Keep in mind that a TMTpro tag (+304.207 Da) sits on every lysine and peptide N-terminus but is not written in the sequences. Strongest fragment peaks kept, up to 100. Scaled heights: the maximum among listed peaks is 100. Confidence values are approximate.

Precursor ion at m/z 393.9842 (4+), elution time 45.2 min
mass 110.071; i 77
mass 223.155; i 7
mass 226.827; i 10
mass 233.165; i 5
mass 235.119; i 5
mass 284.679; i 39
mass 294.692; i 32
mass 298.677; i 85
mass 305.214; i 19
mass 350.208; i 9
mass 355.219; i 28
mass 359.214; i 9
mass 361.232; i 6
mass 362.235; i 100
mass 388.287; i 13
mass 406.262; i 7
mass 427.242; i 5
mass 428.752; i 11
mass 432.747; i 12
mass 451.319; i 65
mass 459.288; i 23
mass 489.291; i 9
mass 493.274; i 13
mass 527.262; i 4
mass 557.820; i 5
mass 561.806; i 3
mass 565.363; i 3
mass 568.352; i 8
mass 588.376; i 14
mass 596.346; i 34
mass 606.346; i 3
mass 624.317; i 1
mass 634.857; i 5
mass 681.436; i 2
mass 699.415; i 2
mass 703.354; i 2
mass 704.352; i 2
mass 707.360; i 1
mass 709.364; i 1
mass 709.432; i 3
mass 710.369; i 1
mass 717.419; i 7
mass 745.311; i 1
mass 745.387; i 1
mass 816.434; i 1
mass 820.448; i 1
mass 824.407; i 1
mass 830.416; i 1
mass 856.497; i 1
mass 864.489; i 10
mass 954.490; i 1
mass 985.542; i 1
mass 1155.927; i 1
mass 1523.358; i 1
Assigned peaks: immonium H 110.071; int. PH 235.119; y(2) 2+ 294.692; b(3) 2+ 298.677; cleaved tag 305.214; y(3)-H2O 2+ 350.208; b(4) 2+ 355.219; y(3) 2+ 359.214; b(1) 362.235; b(5) 2+ 428.752; y(4) 2+ 432.747; y(1) 451.319; b(2) 459.288; y(5) 2+ 489.291; b(6) 2+ 493.274; int. HIFE 527.262; y(6) 2+ 557.820; b(7) 2+ 561.806; a(3) 568.352; y(2) 588.376; b(3) 596.346; y(7) 2+ 606.346; int. PHIFE 624.317; a(4) 681.436; y(3)-H2O 699.415; b(4) 709.432; y(3) 717.419; b(5) 856.497; y(4) 864.489; b(6) 985.542
Best hit: GPHIFEHK
Confidence: almost certain
Lower-ranked matches: none
Theoretical neutral mass: 1571.9069 Da; Error: +0.5 ppm; Explained intensity: 83%; Bond coverage: 7 of 7; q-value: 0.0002; From protein: phosphatidylserine decarboxylase (psd, Q6MLZ2); Residues: 227-234; Species: Bdellovibrio bacteriovorus; Order not shown by the fragments: none

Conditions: Sample organism: Bdellovibrio bacteriovorus HD100. Sample conditions: strain: HD100 and K-12 MG1655; material: cell pellet; genotype: wild type; medium: Ca/HEPES buffer. Proteins were subjected to digestion with trypsin. Mass spectrometer used: Orbitrap Fusion Lumos.